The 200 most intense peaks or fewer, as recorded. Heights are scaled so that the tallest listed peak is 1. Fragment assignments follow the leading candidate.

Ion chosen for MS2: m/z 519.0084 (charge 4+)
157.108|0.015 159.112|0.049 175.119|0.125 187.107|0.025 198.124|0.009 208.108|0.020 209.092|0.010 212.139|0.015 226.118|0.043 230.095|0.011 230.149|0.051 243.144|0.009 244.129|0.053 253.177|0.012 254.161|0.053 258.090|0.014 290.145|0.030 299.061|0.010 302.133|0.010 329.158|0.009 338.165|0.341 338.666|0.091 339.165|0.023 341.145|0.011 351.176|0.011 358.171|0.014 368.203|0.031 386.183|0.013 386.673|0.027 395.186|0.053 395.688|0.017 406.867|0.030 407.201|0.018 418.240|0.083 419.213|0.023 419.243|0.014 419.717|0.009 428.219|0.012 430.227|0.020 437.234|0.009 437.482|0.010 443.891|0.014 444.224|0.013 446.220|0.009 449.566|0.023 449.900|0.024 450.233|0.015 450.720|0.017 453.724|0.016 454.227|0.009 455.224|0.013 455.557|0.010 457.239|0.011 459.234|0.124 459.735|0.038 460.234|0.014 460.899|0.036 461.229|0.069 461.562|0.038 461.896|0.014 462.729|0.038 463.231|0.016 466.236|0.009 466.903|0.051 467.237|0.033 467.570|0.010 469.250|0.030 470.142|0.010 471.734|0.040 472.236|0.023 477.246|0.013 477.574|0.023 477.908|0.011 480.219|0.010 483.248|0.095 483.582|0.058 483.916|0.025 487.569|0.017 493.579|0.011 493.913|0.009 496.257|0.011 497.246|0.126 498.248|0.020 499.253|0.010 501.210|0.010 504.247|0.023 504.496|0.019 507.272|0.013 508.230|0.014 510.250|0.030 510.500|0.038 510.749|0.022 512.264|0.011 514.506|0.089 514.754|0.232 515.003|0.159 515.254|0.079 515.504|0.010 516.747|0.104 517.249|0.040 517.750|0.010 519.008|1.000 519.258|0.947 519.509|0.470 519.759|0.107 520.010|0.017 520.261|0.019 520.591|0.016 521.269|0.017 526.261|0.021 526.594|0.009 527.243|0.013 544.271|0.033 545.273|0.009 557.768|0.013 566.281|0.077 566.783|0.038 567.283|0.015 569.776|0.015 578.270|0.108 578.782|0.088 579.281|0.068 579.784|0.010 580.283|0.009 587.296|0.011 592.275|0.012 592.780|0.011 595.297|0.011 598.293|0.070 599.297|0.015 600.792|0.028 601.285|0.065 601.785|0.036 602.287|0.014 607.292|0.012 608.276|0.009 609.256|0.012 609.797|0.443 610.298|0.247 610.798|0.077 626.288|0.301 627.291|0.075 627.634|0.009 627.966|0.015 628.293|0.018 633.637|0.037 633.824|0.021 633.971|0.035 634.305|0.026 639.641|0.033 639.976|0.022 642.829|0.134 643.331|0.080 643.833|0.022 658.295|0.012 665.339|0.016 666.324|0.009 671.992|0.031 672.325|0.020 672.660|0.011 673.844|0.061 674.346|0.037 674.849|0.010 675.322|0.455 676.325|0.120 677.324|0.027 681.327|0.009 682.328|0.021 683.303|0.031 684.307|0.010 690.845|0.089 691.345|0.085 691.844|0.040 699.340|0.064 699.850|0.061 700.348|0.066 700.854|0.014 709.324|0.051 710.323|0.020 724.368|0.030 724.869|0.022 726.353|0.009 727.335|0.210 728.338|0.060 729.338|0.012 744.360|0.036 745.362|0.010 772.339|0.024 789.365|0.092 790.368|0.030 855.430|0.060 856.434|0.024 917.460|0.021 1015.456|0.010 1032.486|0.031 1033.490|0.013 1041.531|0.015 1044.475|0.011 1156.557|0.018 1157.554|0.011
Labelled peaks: [(175.12, "y1 +R"), (290.15, "y2 +D"), (418.24, "y3 +K"), (578.27, "y4 +C[+57.0215]"), (675.32, "y5 +P"), (338.17, "y5^2"), (789.37, "y6 +N"), (395.19, "y6^2"), (917.46, "y7 +K"), (459.23, "y7^2"), (1032.49, "y8 +D"), (516.75, "y8^2"), (566.28, "y9^2 +V"), (609.80, "y10^2 +S"), (406.87, "y10^3"), (673.84, "y11^2 +K"), (449.57, "y11^3"), (724.37, "y12^2 +T"), (483.25, "y12^3"), (526.26, "y13^3 +E"), (607.29, "y15^3 +NE"), (639.64, "y16^3 +P"), (254.16, "b2 +RP"), (368.20, "b3 +N"), (497.25, "b4 +E"), (626.29, "b5 +E"), (727.34, "b6 +T"), (855.43, "b7 +K"), (428.22, "b7^2"), (471.73, "b8^2 +S"), (1041.53, "b9 +V"), (1156.56, "b10 +D"), (578.78, "b10^2"), (642.83, "b11^2 +K"), (466.90, "b12^3 +N"), (595.30, "b15^3 +PC[+57.0215]K"), (633.64, "b16^3 +D"), (157.11, "y1-H2O"), (658.30, "y5-NH3"), (329.16, "y5-H2O^2"), (772.34, "y6-NH3"), (386.18, "y6-H2O^2"), (386.67, "y6-NH3^2"), (450.72, "y7-NH3^2"), (1015.46, "y8-NH3"), (508.23, "y8-NH3^2"), (557.77, "y9-NH3^2"), (600.79, "y10-H2O^2"), (601.29, "y10-NH3^2"), (351.18, "b3-NH3"), (480.22, "b4-NH3"), (608.28, "b5-H2O"), (609.26, "b5-NH3"), (709.32, "b6-H2O"), (419.21, "b7-H2O^2"), (462.73, "b8-H2O^2"), (512.26, "b9-H2O^2"), (569.78, "b10-H2O^2"), (633.82, "b11-H2O^2"), (690.85, "b12-H2O^2"), (469.25, "a4"), (598.29, "a5"), (699.34, "a6"), (514.51, "parent-H2O^4"), (514.75, "parent-NH3^4"), (519.01, "parent^4"), (159.11, "internal SV-CO"), (187.11, "internal SV"), (212.14, "internal TK-H2O"), (230.10, "internal PC[+57.0215]-CO"), (230.15, "internal TK"), (243.14, "internal KN"), (244.13, "internal DK"), (258.09, "internal PC[+57.0215]"), (302.13, "internal SVD"), (341.15, "internal PNE"), (358.17, "internal DKN"), (430.23, "internal KSVD"), (446.22, "internal ETKS"), (455.22, "internal DKNP"), (457.24, "internal VDKN"), (501.21, "internal PC[+57.0215]KD"), (338.67, "y5^2 M+1"), (339.17, "y5^2 M+2"), (395.69, "y6^2 M+1"), (407.20, "y10^3 M+1"), (419.24, "y3 M+1"), (419.72, "b7-H2O^2 M+1"), (449.90, "y11^3 M+1"), (450.23, "y11^3 M+2"), (459.74, "y7^2 M+1"), (460.23, "y7^2 M+2"), (463.23, "b8-H2O^2 M+1"), (467.24, "b12^3 M+1"), (467.57, "b12^3 M+2"), (472.24, "b8^2 M+1"), (483.58, "y12^3 M+1"), (483.92, "y12^3 M+2"), (498.25, "b4 M+1"), (499.25, "b4 M+2"), (515.00, "parent-NH3^4 M+1"), (515.25, "parent-NH3^4 M+2"), (515.50, "parent-NH3^4 M+3"), (517.25, "y8^2 M+1"), (517.75, "y8^2 M+2"), (519.26, "parent^4 M+1"), (519.51, "parent^4 M+2"), (519.76, "parent^4 M+3"), (526.59, "y13^3 M+1"), (566.78, "y9^2 M+1"), (567.28, "y9^2 M+2"), (579.28, "b10^2 M+1"), (579.78, "b10^2 M+2"), (580.28, "b10^2 M+3"), (599.30, "a5 M+1"), (601.79, "y10-NH3^2 M+1"), (602.29, "y10-NH3^2 M+2"), (610.30, "y10^2 M+1"), (610.80, "y10^2 M+2"), (627.29, "b5 M+1"), (628.29, "b5 M+2"), (633.97, "b16^3 M+1"), (634.31, "b16^3 M+2"), (639.98, "y16^3 M+1"), (643.33, "b11^2 M+1"), (643.83, "b11^2 M+2"), (674.35, "y11^2 M+1"), (674.85, "y11^2 M+2"), (676.33, "y5 M+1"), (677.32, "y5 M+2"), (691.35, "b12-H2O^2 M+1"), (691.84, "b12-H2O^2 M+2"), (710.32, "b6-H2O M+1"), (724.87, "y12^2 M+1"), (728.34, "b6 M+1"), (729.34, "b6 M+2"), (790.37, "y6 M+1"), (856.43, "b7 M+1"), (1033.49, "y8 M+1"), (1157.55, "b10 M+1")]
Suggested sequence: RPNEETKSVDKNPC[+57.0215]KDR - very strong
Molecular formula: C83H141N29O31S
Theoretical neutral mass: 2072.0069 Da
Backbone bonds with an ion: 16 of 16
Species: Homo sapiens
Neutral mass: 2072.004 Da
Order taken from the database: none

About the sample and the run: Sampled organism(s): Homo sapiens. Proteolytic enzyme: trypsin. Fragmented by HCD.